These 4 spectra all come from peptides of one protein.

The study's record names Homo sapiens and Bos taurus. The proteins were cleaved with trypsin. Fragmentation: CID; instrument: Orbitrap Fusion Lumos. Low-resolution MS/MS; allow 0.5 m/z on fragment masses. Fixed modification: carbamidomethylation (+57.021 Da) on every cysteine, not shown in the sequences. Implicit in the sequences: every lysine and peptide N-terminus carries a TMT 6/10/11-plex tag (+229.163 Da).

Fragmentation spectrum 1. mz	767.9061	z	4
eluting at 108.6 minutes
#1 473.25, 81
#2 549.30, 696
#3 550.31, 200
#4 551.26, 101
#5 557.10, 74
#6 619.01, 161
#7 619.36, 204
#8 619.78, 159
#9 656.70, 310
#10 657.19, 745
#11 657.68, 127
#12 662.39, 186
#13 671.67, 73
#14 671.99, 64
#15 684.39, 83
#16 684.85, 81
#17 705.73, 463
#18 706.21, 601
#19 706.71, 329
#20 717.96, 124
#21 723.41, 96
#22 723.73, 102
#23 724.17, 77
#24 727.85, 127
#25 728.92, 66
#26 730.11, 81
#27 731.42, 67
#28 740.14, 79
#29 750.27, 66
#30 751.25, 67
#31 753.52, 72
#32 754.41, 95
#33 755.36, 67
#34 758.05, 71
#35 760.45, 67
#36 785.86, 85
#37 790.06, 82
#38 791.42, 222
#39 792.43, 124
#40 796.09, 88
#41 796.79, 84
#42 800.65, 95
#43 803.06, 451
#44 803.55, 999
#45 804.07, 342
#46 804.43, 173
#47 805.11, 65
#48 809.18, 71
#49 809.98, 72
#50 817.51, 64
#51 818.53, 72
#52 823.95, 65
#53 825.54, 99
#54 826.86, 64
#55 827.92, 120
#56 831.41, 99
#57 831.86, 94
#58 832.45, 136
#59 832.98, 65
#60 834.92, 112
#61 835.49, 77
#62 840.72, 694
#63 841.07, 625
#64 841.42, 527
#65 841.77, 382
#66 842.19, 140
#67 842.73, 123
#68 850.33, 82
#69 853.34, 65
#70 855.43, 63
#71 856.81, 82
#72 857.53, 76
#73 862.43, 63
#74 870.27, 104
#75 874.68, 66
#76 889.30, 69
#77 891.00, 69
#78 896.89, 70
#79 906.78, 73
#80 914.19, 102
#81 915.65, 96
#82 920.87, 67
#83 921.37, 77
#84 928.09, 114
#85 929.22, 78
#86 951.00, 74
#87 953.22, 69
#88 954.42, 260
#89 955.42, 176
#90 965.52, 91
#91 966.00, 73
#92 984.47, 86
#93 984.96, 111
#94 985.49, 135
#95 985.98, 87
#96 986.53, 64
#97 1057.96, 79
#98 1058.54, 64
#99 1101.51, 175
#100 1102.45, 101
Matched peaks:
mz,ion
549.30,y4
662.39,y5
791.42,y6
954.42,y7
1101.51,y8
834.92,b11++
928.09,b12++
984.47,b13++
656.70,b13+++
705.73,b14+++
803.06,b16+++
841.07,b17+++
550.31,y4 iso1
792.43,y6 iso1
955.42,y7 iso1
1102.45,y8 iso1
Sequence: EVHSCKVLEGAWIFYELPNYR (99%)

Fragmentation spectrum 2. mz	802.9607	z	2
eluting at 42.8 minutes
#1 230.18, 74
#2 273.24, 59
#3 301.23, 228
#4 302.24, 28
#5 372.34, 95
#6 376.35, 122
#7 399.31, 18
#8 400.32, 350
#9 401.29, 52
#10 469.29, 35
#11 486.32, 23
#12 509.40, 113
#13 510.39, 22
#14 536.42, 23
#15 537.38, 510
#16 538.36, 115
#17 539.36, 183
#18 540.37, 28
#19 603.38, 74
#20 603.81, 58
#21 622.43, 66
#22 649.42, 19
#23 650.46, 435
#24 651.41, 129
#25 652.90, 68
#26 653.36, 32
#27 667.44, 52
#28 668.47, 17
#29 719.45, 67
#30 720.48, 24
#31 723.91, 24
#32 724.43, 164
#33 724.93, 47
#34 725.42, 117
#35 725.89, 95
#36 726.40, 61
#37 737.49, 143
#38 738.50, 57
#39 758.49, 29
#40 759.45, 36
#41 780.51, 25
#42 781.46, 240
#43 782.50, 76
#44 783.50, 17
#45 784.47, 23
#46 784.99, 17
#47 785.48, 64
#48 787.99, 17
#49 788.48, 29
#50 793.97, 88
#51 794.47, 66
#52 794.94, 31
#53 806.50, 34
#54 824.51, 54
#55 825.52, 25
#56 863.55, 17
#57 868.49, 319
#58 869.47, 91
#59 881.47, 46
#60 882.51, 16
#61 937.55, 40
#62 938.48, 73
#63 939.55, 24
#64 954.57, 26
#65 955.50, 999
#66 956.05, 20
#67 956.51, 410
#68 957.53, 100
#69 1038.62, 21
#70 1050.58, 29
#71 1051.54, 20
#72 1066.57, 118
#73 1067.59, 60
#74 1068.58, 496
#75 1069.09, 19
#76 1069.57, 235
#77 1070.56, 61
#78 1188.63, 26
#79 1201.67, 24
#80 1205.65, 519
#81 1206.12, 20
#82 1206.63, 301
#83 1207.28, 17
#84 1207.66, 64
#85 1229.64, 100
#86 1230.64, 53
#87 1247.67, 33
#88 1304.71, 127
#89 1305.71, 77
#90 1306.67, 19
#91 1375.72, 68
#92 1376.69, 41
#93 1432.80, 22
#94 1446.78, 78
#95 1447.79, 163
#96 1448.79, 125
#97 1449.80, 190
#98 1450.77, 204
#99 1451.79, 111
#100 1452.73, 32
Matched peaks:
mz,ion
376.35,y1
539.36,y2
667.44,y3
724.43,y4
781.46,y5
868.49,y6
955.50,y7
1068.58,y8
1205.65,y9
603.38,y9++
1304.71,y10
652.90,y10++
301.23,b1
400.32,b2
537.38,b3
650.46,b4
737.49,b5
824.51,b6
881.47,b7
1066.57,b9
1229.64,b10
649.42,y3-H2O
937.55,y7-H2O
1050.58,y8-H2O
1188.63,y9-NH3
719.45,b5-H2O
806.50,b6-H2O
863.55,b7-H2O
273.24,a1
372.34,a2
509.40,a3
622.43,a4
1038.62,a9
1201.67,a10
793.97,parent-H2O++
401.29,b2 iso1
538.36,b3 iso1
540.37,y2 iso1
651.41,b4 iso1
668.47,y3 iso1
720.48,b5-H2O iso1
738.50,b5 iso1
782.50,y5 iso1
825.52,b6 iso1
869.47,y6 iso1
882.51,b7 iso1
1067.59,b9 iso1
1230.64,b10 iso1
1305.71,y10 iso1
Sequence: AVHLSSGGQYK (99%)

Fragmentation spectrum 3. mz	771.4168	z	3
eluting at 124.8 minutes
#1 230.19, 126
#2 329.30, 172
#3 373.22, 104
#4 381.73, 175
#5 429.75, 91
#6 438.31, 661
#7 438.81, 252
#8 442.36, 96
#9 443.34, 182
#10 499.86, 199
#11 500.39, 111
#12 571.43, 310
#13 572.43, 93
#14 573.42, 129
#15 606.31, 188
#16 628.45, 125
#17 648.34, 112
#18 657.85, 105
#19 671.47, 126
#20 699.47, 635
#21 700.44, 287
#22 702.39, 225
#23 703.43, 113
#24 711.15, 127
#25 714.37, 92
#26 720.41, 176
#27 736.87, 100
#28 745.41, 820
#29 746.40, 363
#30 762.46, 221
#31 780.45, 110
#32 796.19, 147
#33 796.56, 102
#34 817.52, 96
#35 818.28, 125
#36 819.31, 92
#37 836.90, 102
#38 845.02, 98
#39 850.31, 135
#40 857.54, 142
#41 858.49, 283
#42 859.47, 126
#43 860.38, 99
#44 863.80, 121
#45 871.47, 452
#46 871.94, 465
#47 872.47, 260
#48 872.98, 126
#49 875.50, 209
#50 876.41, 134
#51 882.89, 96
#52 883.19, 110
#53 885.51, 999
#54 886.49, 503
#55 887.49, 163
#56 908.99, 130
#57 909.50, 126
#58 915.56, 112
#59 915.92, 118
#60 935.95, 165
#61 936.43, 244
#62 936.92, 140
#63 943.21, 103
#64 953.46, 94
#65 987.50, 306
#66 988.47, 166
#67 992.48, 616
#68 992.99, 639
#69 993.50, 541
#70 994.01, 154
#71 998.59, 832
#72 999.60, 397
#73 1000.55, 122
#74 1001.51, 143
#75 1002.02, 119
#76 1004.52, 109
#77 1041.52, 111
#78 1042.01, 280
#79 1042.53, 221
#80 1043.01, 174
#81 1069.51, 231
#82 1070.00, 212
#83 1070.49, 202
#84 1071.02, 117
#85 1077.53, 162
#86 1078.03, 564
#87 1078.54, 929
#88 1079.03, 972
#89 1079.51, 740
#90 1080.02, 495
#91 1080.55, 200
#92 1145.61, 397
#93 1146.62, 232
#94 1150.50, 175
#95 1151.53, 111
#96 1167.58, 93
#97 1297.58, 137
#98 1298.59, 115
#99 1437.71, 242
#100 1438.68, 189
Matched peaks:
mz,ion
762.46,y6
381.73,y6++
875.50,y7
438.31,y7++
1004.52,y8
1167.58,y9
657.85,y10++
714.37,y11++
871.94,y14++
936.43,y15++
992.99,y16++
329.30,b1
442.36,b2
571.43,b3
628.45,b4
699.47,b5
885.51,b6
998.59,b7
1145.61,b8
573.42,b8++
1437.71,b10
1041.52,b15++
1069.51,b16++
648.34,y5-NH3
745.41,y6-NH3
858.49,y7-NH3
671.47,a5
857.54,a6 or y7-H2O
572.43,b3 iso1
700.44,b5 iso1
746.40,y6-NH3 iso1
859.47,y7-NH3 iso1
876.41,y7 iso1
886.49,b6 iso1
999.60,b7 iso1
1146.62,b8 iso1
1438.68,b10 iso1
Sequence: VLEGAWIFYELPNYRGR (99%)

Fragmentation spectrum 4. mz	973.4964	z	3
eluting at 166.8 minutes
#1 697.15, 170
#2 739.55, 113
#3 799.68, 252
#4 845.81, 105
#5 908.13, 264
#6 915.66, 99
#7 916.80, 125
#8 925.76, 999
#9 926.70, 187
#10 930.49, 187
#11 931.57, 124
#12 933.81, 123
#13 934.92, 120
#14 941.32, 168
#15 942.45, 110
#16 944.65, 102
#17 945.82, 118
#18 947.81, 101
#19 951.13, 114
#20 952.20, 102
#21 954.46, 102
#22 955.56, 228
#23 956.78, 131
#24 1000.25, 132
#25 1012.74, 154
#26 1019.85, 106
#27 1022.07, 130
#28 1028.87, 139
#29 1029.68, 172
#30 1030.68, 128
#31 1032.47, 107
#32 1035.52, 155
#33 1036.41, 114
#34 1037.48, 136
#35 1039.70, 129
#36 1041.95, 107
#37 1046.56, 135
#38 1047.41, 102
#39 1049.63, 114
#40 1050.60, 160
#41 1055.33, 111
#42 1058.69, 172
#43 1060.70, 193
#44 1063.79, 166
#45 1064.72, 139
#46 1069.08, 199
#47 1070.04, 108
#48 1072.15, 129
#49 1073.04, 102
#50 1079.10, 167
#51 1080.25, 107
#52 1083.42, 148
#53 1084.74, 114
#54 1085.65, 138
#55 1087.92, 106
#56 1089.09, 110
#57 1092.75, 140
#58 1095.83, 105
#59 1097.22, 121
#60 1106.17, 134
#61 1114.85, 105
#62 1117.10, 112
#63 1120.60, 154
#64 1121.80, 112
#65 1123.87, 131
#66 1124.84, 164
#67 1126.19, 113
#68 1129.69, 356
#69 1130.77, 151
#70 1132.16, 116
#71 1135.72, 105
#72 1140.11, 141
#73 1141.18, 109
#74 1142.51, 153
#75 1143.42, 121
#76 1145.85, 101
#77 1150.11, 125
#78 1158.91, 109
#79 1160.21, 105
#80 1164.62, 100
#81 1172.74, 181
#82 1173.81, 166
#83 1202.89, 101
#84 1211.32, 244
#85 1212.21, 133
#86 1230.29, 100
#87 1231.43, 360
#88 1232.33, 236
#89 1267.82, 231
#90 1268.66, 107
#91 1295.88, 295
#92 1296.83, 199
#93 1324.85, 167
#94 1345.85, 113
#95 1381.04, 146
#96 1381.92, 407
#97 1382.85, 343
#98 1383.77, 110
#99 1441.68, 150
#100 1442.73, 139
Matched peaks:
mz,ion
955.56,y7
1441.68,y12
799.68,y13++
1123.87,y18++
1231.43,y21++
1295.88,y22++
930.49,b7
1029.68,b8
739.55,b11++
1129.69,b18++
1211.32,b19++
1267.82,b20++
931.57,b7 iso1
1442.73,y12 iso1
Sequence: VEGGTWAVYERPNFAGYMYILPR (99%)

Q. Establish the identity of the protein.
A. Gamma-crystallin S (CRYGS, P06504, Bos taurus).

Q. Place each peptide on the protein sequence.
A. VEGGTWAVYERPNFAGYMYILPR (42-64), AVHLSSGGQYK (85-95), EVHSCKVLEGAWIFYELPNYR (126-146), VLEGAWIFYELPNYRGR (132-148).

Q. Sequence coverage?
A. The protein has 178 residues and they cover 57 of them (32%).